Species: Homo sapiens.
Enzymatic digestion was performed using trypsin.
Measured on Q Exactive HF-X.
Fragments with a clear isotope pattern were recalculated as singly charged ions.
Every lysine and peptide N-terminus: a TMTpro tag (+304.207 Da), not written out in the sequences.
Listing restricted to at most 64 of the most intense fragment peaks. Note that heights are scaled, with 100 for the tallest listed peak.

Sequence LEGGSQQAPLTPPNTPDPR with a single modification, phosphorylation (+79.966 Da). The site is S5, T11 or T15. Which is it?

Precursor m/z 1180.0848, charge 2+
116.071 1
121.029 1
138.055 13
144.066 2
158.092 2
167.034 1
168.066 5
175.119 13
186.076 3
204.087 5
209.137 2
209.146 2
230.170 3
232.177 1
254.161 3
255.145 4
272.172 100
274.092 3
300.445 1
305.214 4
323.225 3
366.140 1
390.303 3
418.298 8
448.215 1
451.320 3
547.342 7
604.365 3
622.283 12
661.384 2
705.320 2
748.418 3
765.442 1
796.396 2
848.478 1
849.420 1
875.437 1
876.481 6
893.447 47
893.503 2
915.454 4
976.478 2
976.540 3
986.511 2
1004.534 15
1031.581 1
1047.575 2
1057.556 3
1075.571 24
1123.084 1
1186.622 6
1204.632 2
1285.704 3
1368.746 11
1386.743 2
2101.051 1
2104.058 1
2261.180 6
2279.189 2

The site that agrees with y7 at 796.396 and y8 at 893.447 is T11 and not T15. ion(s): b6 at 876.481, b7 at 1004.534 and b8 at 1075.571 | fits: T11 | does not fit: S5. site: T11 | peptide: LEGGSQQAPLT[Phospho]PPNTPDPR.

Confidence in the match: 99%
Fragment assignments:
m/z 272.172: y2
m/z 893.447: y8
m/z 1075.571: b8
m/z 1004.534: b7
m/z 175.119: y1
m/z 622.283: PPNTPD internal
m/z 1368.746: b11-H3PO4
m/z 418.298: b1
m/z 547.342: b2
m/z 876.481: b6
m/z 1186.622: y11-H3PO4
m/z 255.145: y2-NH3
m/z 305.214: cleaved tag
m/z 1057.556: b8-H2O
m/z 390.303: a1
m/z 748.418: b5
m/z 604.365: b3
m/z 254.161: y2-H2O
m/z 976.540: a7
m/z 1285.704: b10
m/z 661.384: b4
m/z 1047.575: a8
m/z 796.396: y7
m/z 158.092: y1-NH3
m/z 976.478: y9-H3PO4
m/z 875.437: y8-H2O
m/z 848.478: a6